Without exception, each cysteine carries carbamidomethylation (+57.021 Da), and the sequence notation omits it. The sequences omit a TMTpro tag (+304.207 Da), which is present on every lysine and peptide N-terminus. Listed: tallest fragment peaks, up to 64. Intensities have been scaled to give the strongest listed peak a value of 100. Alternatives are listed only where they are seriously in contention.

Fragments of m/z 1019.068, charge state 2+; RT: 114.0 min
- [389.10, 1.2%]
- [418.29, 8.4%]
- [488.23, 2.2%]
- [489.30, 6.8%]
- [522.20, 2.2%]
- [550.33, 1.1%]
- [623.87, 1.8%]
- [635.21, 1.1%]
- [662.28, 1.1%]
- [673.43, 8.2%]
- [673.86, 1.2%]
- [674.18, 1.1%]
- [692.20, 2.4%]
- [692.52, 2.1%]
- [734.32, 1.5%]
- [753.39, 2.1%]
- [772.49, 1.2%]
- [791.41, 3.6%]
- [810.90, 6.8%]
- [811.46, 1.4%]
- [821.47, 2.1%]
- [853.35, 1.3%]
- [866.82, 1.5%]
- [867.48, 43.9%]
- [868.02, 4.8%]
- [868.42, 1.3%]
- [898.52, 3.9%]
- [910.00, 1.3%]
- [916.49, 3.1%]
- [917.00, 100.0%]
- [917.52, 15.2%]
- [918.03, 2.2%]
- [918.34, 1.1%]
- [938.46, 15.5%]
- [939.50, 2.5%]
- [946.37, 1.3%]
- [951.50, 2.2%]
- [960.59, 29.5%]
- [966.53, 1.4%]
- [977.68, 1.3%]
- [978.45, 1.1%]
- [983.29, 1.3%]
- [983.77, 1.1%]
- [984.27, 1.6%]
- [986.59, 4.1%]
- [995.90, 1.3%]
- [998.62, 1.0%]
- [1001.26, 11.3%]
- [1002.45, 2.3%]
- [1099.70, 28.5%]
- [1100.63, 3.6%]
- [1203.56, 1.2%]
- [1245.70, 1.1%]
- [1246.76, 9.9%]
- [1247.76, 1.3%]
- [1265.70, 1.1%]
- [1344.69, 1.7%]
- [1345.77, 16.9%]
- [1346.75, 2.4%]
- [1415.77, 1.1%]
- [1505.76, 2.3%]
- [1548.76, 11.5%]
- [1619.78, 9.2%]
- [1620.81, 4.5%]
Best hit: IAPGETLIFVCDLVSV
Assignment confidence: near certain
Alternatives: none
Mods: only the fixed ones
Share of listed intensity explained: 32%
Bond coverage: 8 of 15
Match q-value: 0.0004
Protein's organism: Streptomyces formicae
Order not shown by the fragments: P3-L7, L13-V16
Peak labels: 418.29 b1, 489.30 b2, 692.20 y6, 791.41 y7, 938.46 y8, 939.50 y8 13C, 986.59 b7, 1099.70 b8, 1100.63 b8 13C, 1246.76 b9, 1247.76 b9 13C, 1345.77 b10, 1346.75 b10 13C, 1505.76 b11, 1548.76 y14, 1619.78 y15, 1620.81 b12

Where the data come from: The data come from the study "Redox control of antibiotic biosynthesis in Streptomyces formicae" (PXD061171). The sample analysed here came from Streptomyces formicae. Recorded for this sample: material: whole-cell biomass; medium: SFM agar; time: 5 days growth. Proteolysis was carried out with trypsin. The mass spectrometer used was Orbitrap Eclipse, with CID as the fragmentation method. Expect fragment mass errors of up to 0.5 m/z.